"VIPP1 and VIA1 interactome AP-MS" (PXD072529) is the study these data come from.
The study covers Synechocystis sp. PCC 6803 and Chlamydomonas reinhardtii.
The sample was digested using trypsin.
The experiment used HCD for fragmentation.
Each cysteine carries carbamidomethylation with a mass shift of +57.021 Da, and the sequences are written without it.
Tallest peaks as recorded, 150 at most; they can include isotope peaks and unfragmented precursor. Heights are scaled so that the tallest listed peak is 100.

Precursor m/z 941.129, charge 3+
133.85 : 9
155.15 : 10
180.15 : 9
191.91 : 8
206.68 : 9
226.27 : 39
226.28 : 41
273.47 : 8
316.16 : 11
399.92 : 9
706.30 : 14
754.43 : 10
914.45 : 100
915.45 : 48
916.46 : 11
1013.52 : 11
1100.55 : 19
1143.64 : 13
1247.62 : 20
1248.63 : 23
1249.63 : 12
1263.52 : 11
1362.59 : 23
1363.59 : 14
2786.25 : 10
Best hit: DFDSQIKPCDGVLVFSVPEDVAVER
Certainty: 90%
Mods: only the fixed ones; Molecular formula: C124H193N31O42S; Backbone bonds with an ion: 7 of 24; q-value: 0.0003; Protein match: Guanylate kinase 1 (CHLRE_08g377350v5, A0A2K3DHS7); Precursor neutral mass: 2820.365 Da
Assignments:
mz,ion
706.30,b6
914.45,y8
915.45,y8 iso1
916.46,y8 iso2
1013.52,y9
1100.55,y10
1247.62,y11
1248.63,y11 iso1
1249.63,y11 iso2
1263.52,b11
1362.59,b12
1363.59,b12 iso1